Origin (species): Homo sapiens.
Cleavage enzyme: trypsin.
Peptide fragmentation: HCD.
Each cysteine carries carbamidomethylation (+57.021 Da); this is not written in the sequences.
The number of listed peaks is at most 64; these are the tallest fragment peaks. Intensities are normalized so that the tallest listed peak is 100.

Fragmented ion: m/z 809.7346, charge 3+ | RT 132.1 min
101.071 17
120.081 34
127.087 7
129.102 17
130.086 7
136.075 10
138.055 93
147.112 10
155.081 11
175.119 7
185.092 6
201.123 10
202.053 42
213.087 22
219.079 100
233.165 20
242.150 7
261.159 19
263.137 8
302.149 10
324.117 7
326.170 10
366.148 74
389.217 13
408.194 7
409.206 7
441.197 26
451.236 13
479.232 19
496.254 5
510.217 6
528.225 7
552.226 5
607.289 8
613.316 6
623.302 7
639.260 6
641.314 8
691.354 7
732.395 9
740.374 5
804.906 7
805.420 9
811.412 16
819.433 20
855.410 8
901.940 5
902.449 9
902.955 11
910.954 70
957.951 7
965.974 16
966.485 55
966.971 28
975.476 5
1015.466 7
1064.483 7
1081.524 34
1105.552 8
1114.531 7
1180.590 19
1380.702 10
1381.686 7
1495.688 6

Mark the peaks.
147.112: y1, 732.395: y6, 819.433: y7, 966.485: y8, 1081.524: y9, 1180.590: y10, 1380.702: y12, 804.906: y14²⁺, 910.954: y16²⁺, 219.079: b2, 366.148: b3, 479.232: b4, 607.289: b5, 129.102: y1-H2O, 130.086: y1-NH3, 1064.483: y9-NH3, 901.940: y16-H2O²⁺, 902.449: y16-NH3²⁺, 965.974: y17-H2O²⁺, 155.081: b2-CH4SO, 302.149: b3-CH4SO, 451.236: a4, 185.092: internal PD-CO, 201.123: internal SL, 213.087: internal PD, 233.165: internal FL-CO, 242.150: internal LQ, 261.159: internal FL, 326.170: internal PDL, 389.217: internal FLQ, 408.194: internal M(ox)FL, 441.197: internal PDLD, 528.225: internal PDLDS, 641.314: internal PDLDSL, 101.071: imm Q, 120.081: imm F, 902.955: y16-NH3²⁺ iso1

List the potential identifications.
AM(ox)FLQPDLDSLVDFSTNNQKK - 0.99

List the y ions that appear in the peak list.
y1, y6, y7, y8, y9, y10, y12, y14 and y16.